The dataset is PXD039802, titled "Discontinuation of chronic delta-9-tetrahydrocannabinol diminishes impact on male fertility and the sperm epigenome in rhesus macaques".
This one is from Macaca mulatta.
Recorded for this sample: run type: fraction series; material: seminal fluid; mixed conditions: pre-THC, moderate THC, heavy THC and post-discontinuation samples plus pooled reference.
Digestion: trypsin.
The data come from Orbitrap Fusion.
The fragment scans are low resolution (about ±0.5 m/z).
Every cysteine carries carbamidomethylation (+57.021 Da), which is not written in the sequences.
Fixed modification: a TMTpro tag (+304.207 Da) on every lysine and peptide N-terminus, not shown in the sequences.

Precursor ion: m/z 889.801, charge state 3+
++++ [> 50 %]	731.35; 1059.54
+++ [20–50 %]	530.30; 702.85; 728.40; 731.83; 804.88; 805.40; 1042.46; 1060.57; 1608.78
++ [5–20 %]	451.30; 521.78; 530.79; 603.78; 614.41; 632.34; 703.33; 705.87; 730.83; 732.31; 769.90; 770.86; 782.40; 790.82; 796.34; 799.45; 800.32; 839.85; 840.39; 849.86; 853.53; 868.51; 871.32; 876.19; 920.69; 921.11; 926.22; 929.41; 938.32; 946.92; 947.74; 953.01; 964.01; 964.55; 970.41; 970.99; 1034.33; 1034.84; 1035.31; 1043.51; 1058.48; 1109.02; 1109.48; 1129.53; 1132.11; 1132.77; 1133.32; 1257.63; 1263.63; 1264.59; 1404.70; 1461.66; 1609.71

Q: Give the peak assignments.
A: y1+ = 451.30 | y2+ = 614.41 | y3+ = 728.40 | y4+ = 799.45 | y6+ = 1059.54 | y6++ = 530.30 | y7++ = 603.78 | y8+ = 1263.63 | y8++ = 632.34 | y9++ = 705.87 | y10++ = 769.90 | b4+ = 782.40 | b5+ = 929.41 | b6+ = 1042.46 | b7+ = 1129.53 | b8+ = 1257.63 | b9+ = 1404.70 | b9++ = 702.85 | b10+ = 1461.66 | b10++ = 731.35 | b11+ = 1608.78 | b11++ = 804.88 | b12++ = 853.53 | b14++ = 970.41 | b16++ = 1109.02 | y4+ iso1 = 800.32 | b6+ iso1 = 1043.51 | y6+ iso1 = 1060.57 | y8+ iso1 = 1264.59 | b11+ iso1 = 1609.71

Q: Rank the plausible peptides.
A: YSNIM[+15.9949]ISQFGFPYANYK
How sure: 99%

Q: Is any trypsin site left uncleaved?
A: No site was missed.

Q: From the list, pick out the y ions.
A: y1, y2, y3, y4, y6, y7, y8, y9 and y10.

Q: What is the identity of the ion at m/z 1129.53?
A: It is b7+ at m/z 1129.53: the first 7 residues (YSNIMIS), charge 1+.

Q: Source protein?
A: Exostosin-like 2 (EXTL2, A0A5F8AMM9), residues 330 to 346; number of other genes with the same peptide: 1.